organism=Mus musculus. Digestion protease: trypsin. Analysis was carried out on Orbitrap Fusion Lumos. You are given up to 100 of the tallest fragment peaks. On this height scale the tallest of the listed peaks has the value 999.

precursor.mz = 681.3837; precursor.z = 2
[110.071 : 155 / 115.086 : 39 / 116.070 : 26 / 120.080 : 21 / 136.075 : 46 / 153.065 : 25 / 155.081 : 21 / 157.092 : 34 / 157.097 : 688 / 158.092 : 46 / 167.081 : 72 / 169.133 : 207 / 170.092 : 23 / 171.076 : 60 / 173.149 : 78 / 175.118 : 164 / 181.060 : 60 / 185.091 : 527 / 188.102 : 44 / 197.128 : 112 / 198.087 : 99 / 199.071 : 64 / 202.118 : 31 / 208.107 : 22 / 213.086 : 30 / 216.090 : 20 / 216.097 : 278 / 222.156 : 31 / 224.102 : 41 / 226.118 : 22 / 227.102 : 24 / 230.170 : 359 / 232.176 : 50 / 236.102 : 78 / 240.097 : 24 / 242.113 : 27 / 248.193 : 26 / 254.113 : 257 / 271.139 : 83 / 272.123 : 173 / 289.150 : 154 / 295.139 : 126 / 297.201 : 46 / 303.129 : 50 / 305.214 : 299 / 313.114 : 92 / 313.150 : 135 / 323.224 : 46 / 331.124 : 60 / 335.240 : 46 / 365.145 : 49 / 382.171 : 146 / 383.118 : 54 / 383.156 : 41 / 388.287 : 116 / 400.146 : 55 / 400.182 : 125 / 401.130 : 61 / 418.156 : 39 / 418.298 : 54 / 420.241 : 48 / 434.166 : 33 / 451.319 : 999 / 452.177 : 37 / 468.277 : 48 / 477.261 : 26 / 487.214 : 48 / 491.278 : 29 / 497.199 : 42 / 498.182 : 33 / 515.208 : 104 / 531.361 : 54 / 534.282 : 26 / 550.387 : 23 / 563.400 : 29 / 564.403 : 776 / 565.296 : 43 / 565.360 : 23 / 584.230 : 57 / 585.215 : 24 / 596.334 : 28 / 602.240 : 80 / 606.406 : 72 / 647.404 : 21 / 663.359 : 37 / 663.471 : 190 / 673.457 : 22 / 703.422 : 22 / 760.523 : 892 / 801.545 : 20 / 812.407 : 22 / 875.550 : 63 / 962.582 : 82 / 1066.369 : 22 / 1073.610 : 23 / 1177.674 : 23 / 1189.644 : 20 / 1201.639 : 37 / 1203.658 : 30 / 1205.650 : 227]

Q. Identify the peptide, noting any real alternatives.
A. SPSQSDPVLK(+304.21)
Reliability: very strong, 99%

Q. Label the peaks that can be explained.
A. 157.097 (a2), 167.081 (b2-H2O), 169.133 (int. PV-CO), 185.091 (b2), 188.102 (int. SQ-CO), 197.128 (int. PV), 198.087 (int. SQ-H2O), 213.086 (int. DP), 216.097 (int. SQ), 254.113 (b3-H2O), 272.123 (b3), 295.139 (int. PSQ-H2O), 303.129 (int. SQS), 305.214 (intact tag), 313.114 (int. QSD-H2O), 313.150 (int. PSQ), 331.124 (int. QSD), 382.171 (b4-H2O), 383.156 (b4-NH3), 400.182 (b4), 418.156 (int. SQSD), 451.319 (y1), 487.214 (b5), 515.208 (int. PSQSD), 564.403 (y2), 584.230 (b6-H2O), 585.215 (b6-NH3), 602.240 (b6), 663.471 (y3), 760.523 (y4), 875.550 (y5), 962.582 (y6), 1073.610 (y7-NH3), 1177.674 (y8)

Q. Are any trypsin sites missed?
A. None.

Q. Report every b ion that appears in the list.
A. b2, b3, b4, b5 and b6.